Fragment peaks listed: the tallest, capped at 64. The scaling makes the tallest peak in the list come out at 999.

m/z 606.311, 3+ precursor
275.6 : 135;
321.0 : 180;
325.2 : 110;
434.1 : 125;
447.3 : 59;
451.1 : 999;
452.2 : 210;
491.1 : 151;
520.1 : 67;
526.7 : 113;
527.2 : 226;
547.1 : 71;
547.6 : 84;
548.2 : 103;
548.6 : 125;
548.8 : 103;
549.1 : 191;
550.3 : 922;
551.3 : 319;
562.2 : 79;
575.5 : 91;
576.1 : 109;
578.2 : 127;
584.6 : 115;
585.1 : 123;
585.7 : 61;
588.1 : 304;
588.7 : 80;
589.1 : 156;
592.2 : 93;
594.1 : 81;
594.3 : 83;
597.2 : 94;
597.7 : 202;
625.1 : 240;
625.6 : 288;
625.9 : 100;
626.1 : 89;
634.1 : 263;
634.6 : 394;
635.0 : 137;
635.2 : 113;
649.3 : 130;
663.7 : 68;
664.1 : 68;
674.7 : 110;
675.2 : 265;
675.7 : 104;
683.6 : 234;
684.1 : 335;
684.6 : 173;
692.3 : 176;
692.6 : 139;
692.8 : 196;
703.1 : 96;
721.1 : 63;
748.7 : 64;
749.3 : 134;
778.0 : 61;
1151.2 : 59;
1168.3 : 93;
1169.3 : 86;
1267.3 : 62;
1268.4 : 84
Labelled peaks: 451.1 -> y1 +K[TMTpro], 550.3 -> y2 +V, 275.6 -> y2^2, 649.3 -> y3 +V, 325.2 -> y3^2, 520.1 -> y7^2, 549.1 -> y8^2 +G, 664.1 -> y10^2 +TE, 692.8 -> y11^2 +G, 749.3 -> y12^2 +L, 321.0 -> b2 +[Acetyl]-M[Oxidation]M, 434.1 -> b3 +L, 491.1 -> b4 +G, 592.2 -> b5 +T, 721.1 -> b6 +E, 778.0 -> b7 +G, 1168.3 -> b11, 585.1 -> b11^2, 1267.3 -> b12 +V, 634.6 -> b12^2, 684.1 -> b13^2 +V, 703.1 -> b6-H2O, 625.1 -> b12-H2O^2, 674.7 -> b13-H2O^2, 452.2 -> y1+i, 551.3 -> y2+i, 1169.3 -> b11+i
Putative peptide: [Acetyl]-M[Oxidation]MLGTEGGEGFVVK[TMTpro]
Confidence: low
Also possible: [Acetyl]-MM[Oxidation]LGTEGGEGFVVK[TMTpro] (low)

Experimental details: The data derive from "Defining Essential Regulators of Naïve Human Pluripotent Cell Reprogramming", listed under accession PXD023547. The sample analysed here came from Homo sapiens. Recorded for this sample: material: pluripotent stem cell chromatin; extract: anti-PCGF3+5 chromatin immunoprecipitation (RIME). The digestion used trypsin. The peptide ions were fragmented by CID; the mass spectrometer was Orbitrap Fusion Lumos. Fragment tolerance: 0.5 m/z.